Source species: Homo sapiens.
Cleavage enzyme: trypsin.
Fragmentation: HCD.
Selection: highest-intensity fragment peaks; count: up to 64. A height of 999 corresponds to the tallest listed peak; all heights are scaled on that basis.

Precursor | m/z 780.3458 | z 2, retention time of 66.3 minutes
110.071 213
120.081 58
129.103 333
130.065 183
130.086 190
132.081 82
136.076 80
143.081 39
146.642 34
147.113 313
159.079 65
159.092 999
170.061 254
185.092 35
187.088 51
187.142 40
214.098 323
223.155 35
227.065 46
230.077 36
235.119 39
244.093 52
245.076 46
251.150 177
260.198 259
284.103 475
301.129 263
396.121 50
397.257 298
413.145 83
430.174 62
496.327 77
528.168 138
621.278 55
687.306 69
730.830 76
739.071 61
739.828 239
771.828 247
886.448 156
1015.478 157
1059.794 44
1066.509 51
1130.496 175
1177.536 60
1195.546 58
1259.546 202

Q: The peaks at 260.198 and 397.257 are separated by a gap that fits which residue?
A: The residue matching the gap of 137.059 is histidine (H), residue mass 137.059.

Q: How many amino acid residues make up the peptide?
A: Peptide length = 12 residues.

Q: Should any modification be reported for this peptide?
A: Yes: oxidation on M8.

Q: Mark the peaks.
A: y1 +K (147.113), y2 +L (260.198), y3 +H (397.257), y4 +V (496.327), y7 +DQM(ox) (886.448), y8 +E (1015.478), y10 +ED (1259.546), y11²⁺ +N (687.306), b2 +WN (301.129), b3 +E (430.174), y1-H2O (129.103), y1-NH3 (130.086), y10-H2O²⁺ (621.278), b2-NH3 (284.103), b3-NH3 (413.145), b4-NH3 (528.168), prec-NH3²⁺ (771.828), internal-HL-CO (223.155), internal-ED-H2O (227.065), internal-NE (244.093), internal-ED (245.076), internal-HL (251.150), Imm-H (110.071), Imm-W (159.092)

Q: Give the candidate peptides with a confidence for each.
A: WNEDEDQM(ox)VHLK - very strong, 99%

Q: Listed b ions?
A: b2 and b3.

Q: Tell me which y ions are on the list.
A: y1, y2, y3, y4, y7, y8, y10 and y11.